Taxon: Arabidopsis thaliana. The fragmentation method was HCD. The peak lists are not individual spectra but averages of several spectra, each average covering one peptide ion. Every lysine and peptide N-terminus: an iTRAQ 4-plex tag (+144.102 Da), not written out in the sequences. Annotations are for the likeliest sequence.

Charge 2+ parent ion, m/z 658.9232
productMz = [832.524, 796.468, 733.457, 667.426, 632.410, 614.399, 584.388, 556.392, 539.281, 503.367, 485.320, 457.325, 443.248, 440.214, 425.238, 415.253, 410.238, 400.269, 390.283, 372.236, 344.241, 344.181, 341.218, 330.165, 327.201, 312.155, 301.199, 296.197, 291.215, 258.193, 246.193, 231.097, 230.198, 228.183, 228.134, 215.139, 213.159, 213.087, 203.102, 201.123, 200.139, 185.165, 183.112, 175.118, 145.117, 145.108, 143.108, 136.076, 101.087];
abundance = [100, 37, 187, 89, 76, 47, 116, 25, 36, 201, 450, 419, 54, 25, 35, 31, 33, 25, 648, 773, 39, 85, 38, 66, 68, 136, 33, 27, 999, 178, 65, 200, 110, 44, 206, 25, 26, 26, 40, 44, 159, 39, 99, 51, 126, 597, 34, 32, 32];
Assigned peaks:
291.22: y1
390.28: y2
503.37: y3
632.41: y4
733.46: y5
832.52: y6
258.19: b1
372.24: b2
485.32: b3
584.39: b4
614.40: y4-18
667.43: b5-18
796.47: b6-18
230.20: a1
344.24: a2
457.33: a3
556.39: a4
183.11: VT-18 internal
185.17: IV-28 internal
200.14: NI-28 internal
201.12: VT internal
203.10: TE-28 internal
213.09: TE-18 internal
213.16: IV internal
228.13: NI internal
231.10: TE internal
312.16: VTE-18 internal
327.20: NIV internal
330.17: VTE internal
344.18: TEI internal
443.25: IVTE internal
145.11: intact tag
Hits:
#1 INIVTEIVK (prob. 99%)
PTMs: only the fixed ones; Molecular formula: C55[13C]6H109N13[15N]2O16; Theoretical neutral mass: 1315.8319 Da; Matched intensity: 90%; Backbone bonds with an ion: 8 of 8; Protein match: ATP synthase subunit delta, chloroplastic (ATPD, Q9SSS9); Position in protein: 132-140; Species: Arabidopsis thaliana